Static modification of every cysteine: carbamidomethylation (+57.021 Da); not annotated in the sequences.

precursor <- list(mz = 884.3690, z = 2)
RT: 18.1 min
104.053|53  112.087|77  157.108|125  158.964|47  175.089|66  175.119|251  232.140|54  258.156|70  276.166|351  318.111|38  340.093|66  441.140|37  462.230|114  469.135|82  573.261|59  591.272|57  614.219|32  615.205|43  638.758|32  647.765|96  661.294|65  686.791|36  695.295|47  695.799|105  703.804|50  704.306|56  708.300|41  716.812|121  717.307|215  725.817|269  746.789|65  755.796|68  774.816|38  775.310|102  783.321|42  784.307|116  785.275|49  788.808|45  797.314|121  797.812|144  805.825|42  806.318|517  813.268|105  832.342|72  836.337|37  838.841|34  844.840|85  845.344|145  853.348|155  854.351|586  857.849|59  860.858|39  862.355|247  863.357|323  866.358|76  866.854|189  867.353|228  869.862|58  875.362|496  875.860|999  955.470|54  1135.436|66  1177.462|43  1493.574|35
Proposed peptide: MADEAGSEAHREGETR plus a sodium ion in place of a proton (+21.982 Da), site not determined
ID confidence: 90%
Not ruled out: none close
From protein: Fibrinogen alpha chain (Fga, E9PV24) | Location: 525-540
Fragment annotation:
immonium M	104.053
immonium R-NH3	112.087
y_1-H2O	157.108
a_2	175.089
y_1	175.119
y_2-H2O	258.156
y_2	276.166
b_3	340.093
a_4	441.140
y_4	462.230
b_4	469.135
y_5-H2O	573.261
y_5	591.272
b_14++	746.789
y_14-NH3++	774.816
a_8	785.275
b_15++	797.314
b_15++ 13C	797.812
b_8	813.268
p-H2O++	875.362
p-NH3++	875.860
y_8	955.470
b_11	1177.462

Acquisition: The specimen is from Mus musculus. Citrated plasma diluted, heparin affinity chromatography, 2 M NaCl eluate adsorbed on StrataClean beads, on-bead trypsin digestion, yeast enolase spike; nanoLC C18 2 h gradient, Q Exactive top10 data-dependent acquisition, Top3 label-free quantification. Sample conditions: strain: CD1; material: plasma; extract: heparin-bound fraction; health: normal pancreas. The protease here was trypsin. Data acquired on Q Exactive.